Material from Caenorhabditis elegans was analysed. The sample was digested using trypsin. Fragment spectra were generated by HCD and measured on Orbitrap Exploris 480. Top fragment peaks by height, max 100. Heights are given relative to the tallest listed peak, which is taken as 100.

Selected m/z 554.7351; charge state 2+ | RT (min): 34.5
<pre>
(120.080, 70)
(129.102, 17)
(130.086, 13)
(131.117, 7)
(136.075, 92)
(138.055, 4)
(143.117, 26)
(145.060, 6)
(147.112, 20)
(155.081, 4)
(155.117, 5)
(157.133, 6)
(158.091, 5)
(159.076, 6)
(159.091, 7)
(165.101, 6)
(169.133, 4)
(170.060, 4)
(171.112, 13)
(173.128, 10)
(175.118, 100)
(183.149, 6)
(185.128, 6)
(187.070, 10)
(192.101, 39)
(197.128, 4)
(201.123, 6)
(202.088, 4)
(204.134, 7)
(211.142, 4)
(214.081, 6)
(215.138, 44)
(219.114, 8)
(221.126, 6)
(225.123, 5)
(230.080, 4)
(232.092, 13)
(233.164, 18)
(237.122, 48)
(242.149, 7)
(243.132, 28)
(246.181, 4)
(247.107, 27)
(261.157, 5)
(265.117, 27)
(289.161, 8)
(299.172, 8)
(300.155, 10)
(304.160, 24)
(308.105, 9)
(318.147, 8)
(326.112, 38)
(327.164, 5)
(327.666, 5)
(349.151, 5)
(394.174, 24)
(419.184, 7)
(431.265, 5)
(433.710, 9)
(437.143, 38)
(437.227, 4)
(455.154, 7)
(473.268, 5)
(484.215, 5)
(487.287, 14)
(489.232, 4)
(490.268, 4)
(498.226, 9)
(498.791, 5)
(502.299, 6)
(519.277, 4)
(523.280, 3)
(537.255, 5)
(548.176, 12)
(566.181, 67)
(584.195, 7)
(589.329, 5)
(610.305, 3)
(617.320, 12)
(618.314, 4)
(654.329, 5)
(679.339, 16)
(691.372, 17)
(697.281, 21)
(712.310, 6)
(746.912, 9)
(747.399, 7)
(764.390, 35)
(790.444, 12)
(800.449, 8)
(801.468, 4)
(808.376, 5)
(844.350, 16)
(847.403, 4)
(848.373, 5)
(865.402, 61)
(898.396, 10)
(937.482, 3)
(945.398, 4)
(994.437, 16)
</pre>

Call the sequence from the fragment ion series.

A precursor at m/z 554.7351 with charge 2+ means a neutral mass of 1107.456 Da.

y ions, from the C-terminus, starting at water plus a proton (19.018):
y1 175.118: +156.100 = R
y2 326.112: +150.994 = C(+47.98)
y3 455.154: +129.042 = E
y4 584.195: +129.041 = E
y5 697.281: +113.086 = L/I
y6 844.350: +147.069 = F
y7 945.398: +101.048 = T
From the end of the y ladder to the whole peptide (MH+): 163.06 = Y

Match = YTFIEEC(+47.98)R, mass (calc.) = 1107.454 Da. The steps do not tell L from I, so the letters chosen there are not shown by the ladders.

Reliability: 0.90
Fragment matches:
120.080: imm(F)
136.075: imm(Y)
158.091: y1-NH3
175.118: y1
215.138: int IE-CO
225.123: int IE-H2O
233.164: int FI-CO
237.122: a2
243.132: int IE
247.107: b2-H2O
261.157: int FI
265.117: b2
326.112: y2
394.174: b3-H2O
437.143: y3-H2O
455.154: y3
566.181: y4-H2O
584.195: y4
697.281: y5
844.350: y6
945.398: y7